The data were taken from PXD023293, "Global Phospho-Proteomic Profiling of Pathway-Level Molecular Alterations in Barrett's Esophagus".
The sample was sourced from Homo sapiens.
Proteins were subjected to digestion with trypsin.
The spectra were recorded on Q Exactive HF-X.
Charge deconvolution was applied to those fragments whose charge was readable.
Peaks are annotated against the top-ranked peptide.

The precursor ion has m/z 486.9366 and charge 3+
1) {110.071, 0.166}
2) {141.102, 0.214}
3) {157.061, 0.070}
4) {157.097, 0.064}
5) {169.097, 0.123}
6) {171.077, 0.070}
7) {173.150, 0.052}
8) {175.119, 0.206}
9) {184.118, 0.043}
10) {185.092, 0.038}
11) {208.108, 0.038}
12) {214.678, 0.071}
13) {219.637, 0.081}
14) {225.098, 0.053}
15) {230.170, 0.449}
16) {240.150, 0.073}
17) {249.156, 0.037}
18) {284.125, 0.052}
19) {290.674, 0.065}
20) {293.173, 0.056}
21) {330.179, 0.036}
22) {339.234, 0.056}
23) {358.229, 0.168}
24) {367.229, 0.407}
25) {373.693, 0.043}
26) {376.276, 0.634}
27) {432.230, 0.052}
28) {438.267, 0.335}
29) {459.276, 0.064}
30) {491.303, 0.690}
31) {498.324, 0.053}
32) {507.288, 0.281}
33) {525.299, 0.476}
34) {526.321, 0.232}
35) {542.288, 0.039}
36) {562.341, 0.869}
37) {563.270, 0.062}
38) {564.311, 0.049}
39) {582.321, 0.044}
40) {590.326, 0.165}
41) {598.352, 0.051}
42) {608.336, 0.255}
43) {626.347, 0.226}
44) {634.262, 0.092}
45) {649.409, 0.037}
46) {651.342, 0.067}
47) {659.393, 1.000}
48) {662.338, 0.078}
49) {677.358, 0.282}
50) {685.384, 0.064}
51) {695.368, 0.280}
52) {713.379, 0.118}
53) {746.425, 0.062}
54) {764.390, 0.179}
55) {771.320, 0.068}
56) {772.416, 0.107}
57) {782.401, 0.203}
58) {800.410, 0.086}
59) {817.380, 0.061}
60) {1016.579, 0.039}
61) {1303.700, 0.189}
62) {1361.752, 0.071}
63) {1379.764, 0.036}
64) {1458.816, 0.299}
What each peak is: 376.276 y(1) +K(tmt) | 491.303 y(2) +D | 562.341 y(3) +A | 659.393 y(4) +P | 746.425 y(5) +S | 367.229 b(1) +(tmt)-H | 184.118 b(1)^2+ | 438.267 b(2) +A | 219.637 b(2)^2+ | 525.299 b(3) +S | 626.347 b(4) +T | 713.379 b(5) +S | 800.410 b(6) +S | 507.288 b(3)-18 | 608.336 b(4)-18 | 695.368 b(5)-18 | 782.401 b(6)-18 | 339.234 a(1) | 598.352 a(4) | 685.384 a(5) | 772.416 a(6) | 141.102 internal PA-28 | 157.097 internal SP-28 | 169.097 internal PA | 185.092 internal SP | 284.125 internal PAD | 110.071 H immonium | 230.170 whole tag
Plausible peptides: {"(tmt)-HASTSSPADK(tmt)": 0.99}
Modified residues: a TMT 6/10/11-plex tag on the N-terminus and a TMT 6/10/11-plex tag on K10
Error: -0.0 ppm
Share of listed intensity explained: 69%
Backbone bonds with an ion: 9 of 9
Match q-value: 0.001
Source protein: E3 ubiquitin-protein ligase UBR4 (UBR4, Q5T4S7)
Protein's organism: Homo sapiens
Measured neutral mass: 1457.788 Da